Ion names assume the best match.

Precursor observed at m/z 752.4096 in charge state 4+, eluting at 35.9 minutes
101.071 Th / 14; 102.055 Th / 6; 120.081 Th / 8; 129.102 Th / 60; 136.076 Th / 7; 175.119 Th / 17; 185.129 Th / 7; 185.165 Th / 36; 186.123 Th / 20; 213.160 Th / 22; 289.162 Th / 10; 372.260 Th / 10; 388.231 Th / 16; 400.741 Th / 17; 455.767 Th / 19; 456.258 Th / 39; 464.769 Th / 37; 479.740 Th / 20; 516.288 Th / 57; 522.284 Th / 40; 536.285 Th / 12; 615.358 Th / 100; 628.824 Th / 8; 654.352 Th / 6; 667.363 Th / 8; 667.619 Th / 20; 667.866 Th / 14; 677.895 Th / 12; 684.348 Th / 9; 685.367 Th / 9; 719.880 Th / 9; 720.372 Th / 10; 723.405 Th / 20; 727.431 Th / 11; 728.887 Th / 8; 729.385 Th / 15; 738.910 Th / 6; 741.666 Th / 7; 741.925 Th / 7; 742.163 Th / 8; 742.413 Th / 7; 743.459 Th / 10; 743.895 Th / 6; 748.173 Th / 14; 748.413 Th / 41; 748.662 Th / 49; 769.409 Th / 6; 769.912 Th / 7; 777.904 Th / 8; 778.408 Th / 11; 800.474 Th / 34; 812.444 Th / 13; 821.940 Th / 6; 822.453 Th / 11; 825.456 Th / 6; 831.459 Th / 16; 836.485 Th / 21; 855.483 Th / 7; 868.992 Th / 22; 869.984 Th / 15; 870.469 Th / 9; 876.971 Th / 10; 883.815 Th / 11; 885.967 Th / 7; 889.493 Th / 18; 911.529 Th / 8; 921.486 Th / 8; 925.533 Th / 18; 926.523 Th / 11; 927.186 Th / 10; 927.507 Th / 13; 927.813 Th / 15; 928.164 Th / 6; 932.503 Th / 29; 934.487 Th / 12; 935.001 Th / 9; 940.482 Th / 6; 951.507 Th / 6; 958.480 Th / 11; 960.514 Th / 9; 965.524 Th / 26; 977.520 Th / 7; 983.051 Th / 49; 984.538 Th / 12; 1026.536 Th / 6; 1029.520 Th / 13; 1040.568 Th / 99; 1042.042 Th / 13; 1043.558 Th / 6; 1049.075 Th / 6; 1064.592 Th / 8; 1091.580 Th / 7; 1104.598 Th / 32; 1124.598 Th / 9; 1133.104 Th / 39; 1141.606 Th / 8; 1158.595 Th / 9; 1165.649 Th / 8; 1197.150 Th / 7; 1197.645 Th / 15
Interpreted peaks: y3 (372.260), y6 (723.405), y7 (836.485), y9 (1064.592), y10 (1165.649), y21^3 (769.409), b8 (958.480), b8^2 (479.740), b9^2 (536.285), b11^2 (628.824), b12^2 (685.367), b13^2 (728.887), b14^2 (778.408), b15^2 (821.940), b16^2 (885.967), b17^2 (921.486), b19^2 (1029.520), y1-H2O (129.102), b6-NH3 (684.348), b8-H2O (940.482), b13-H2O^2 (719.880), b13-NH3^2 (720.372), b14-NH3^2 (769.912), b16-H2O^2 (876.971), Imm-Q (101.071), Imm-E (102.055), Imm-Y (136.076)
Proposed sequence: KMRDVAQEIQGLSVSQATDILSYTPKK (0.90)
Error: +7.9 ppm; Explained intensity: 19%; Backbone bonds with an ion: 15 of 26; Source protein: Large ribosomal subunit protein uL22 (rplV, B2UMT4); Position in protein: 16-42; Taxon: Akkermansia muciniphila; Order not fixed by the main ion series: K1-A6, Q7-E8, Q10-G11, S22-T24, P25-K27

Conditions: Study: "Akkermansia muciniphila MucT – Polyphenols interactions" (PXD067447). The sample was taken from Akkermansia muciniphila ATCC BAA-835. Cleaved with trypsin. Acquisition: HCD on Orbitrap Exploris 480.